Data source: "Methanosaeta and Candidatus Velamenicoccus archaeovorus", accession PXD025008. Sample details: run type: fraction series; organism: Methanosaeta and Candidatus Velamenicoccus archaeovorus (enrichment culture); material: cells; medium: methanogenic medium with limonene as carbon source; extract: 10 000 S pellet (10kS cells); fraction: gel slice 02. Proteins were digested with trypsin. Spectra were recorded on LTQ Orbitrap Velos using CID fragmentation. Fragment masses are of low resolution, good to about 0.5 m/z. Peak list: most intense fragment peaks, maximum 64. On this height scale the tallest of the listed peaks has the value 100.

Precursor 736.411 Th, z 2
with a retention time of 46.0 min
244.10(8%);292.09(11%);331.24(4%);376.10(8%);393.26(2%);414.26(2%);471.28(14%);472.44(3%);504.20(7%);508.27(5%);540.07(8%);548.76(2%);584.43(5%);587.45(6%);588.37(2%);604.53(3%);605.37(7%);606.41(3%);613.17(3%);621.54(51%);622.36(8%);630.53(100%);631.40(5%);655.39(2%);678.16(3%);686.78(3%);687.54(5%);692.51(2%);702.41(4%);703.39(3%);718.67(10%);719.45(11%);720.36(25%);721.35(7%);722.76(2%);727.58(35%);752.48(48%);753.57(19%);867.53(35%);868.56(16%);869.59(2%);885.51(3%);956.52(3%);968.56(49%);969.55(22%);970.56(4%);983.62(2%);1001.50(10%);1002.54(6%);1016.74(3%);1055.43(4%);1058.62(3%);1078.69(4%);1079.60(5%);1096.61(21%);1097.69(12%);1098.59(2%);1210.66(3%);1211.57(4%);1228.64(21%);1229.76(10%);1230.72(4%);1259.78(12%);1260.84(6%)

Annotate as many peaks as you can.
- y2 +PK, 244.10
- y4 +GL, 414.26
- y5 +G, 471.28
- y6 +L, 584.43
- y7 +A, 655.39
- y8 +P, 752.48
- y9 +D, 867.53
- y10 +T, 968.56
- y11 +Q, 1096.61
- y11++, 548.76
- y12 +Y, 1259.78
- y12++, 630.53
- b3 +VLY, 376.10
- b4 +Q, 504.20
- b5 +T, 605.37
- b6 +D, 720.36
- b9 +PAL, 1001.50
- b10 +G, 1058.62
- b12 +GL, 1228.64
- y11-H2O, 1078.69
- y11-NH3, 1079.60
- y11-H2O++, 540.07
- y12-H2O++, 621.54
- b5-H2O, 587.45
- b6-H2O, 702.41
- b9-H2O, 983.62
- b12-H2O, 1210.66
- b12-NH3, 1211.57
- a6, 692.51
- p-H2O++, 727.58
- y5 isotope, 472.44
- b5 isotope, 606.41
- b6 isotope, 721.35
- y8 isotope, 753.57
- y9 isotope, 868.56
- y10 isotope, 969.55
- b9 isotope, 1002.54
- y11 isotope, 1097.69
- b12 isotope, 1229.76
- y12 isotope, 1260.84

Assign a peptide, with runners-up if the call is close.
VLYQTDPALGGLPK
Confidence in the match: 0.99

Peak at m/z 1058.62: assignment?
The m/z 1058.62 peak is b10, meaning the first 10 residues (VLYQTDPALG), charge 1+.

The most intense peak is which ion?
For m/z 630.53, the assignment is y12++: the last 12 residues (YQTDPALGGLPK), charge 2+.